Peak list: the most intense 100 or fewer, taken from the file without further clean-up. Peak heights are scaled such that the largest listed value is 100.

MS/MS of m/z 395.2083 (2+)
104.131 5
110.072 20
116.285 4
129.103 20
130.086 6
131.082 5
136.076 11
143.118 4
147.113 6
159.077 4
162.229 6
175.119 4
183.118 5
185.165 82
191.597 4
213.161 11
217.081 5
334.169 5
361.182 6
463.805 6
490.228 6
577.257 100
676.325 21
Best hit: IVSEEGR, confident
Explained intensity: 68%
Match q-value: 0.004
Precursor neutral mass: 788.402 Da
Fragment ions:
m/z 175.119: y1
m/z 185.165: a2
m/z 213.161: b2
m/z 217.081: SE internal
m/z 361.182: y3
m/z 490.228: y4
m/z 577.257: y5
m/z 676.325: y6

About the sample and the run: Biological source: Mus musculus. Sample conditions: material: brain. Enzymatic digestion was performed using trypsin. Instrument | Q Exactive.